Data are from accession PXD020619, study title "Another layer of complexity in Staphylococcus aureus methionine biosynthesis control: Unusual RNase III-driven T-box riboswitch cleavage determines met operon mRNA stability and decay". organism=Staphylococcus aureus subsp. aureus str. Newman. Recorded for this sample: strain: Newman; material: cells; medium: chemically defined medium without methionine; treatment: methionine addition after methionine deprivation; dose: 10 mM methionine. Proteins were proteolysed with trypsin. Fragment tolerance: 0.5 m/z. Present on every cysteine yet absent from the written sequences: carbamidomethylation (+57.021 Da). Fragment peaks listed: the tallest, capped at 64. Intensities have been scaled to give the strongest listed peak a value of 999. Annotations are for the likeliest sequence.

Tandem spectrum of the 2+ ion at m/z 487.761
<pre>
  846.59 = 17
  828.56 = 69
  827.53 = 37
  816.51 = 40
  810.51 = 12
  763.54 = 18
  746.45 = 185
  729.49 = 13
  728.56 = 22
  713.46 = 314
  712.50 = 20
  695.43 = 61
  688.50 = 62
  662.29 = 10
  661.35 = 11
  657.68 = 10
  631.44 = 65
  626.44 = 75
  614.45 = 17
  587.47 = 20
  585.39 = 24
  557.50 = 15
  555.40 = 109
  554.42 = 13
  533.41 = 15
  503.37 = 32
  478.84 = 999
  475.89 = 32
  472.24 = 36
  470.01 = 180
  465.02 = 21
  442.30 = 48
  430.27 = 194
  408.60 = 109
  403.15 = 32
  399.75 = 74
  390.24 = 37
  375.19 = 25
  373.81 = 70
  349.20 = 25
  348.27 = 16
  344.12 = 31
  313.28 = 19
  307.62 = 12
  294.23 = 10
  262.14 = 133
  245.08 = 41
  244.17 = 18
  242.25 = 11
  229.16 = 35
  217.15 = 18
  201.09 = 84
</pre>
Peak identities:
201.09,a2
229.16,b2
245.08,y2-NH3
262.14,y2
344.12,b3
373.81,y6^2
390.24,y3
430.27,y7^2
472.24,b4
478.84,p-H2O^2
503.37,y4
585.39,b5
631.44,y5
695.43,b6-H2O
713.46,b6
746.45,y6
828.56,b7
Candidate: DLDQIKDK [high]
Modifications: none; Formula: C41H71N11O16; Matched intensity: 67%; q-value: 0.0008; Precursor neutral mass: 973.507 Da; Residues whose order the peaks leave open: none